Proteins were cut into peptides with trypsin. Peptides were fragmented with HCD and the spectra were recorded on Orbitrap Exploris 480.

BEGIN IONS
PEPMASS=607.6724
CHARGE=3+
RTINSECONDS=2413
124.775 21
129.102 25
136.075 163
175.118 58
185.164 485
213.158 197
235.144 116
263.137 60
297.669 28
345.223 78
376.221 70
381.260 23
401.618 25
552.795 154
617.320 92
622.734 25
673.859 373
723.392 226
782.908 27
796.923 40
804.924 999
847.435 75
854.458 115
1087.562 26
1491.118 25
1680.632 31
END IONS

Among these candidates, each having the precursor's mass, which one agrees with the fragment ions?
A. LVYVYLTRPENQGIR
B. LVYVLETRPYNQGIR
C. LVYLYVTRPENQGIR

B

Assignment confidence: 99%
Assignments: y1 +R (175.12), y3 +GI (345.22), y7 (847.44), y9²⁺ +TR (552.80), y10²⁺ +E (617.32), y11²⁺ +L (673.86), y12²⁺ +V (723.39), y13²⁺ +Y (804.92), y14²⁺ +V (854.46), b2 +LV (213.16), b3 +Y (376.22), y9-NH3 (1087.56), a2 (185.16), internal-VY-CO (235.14), internal-VY (263.14), Y immonium (136.08)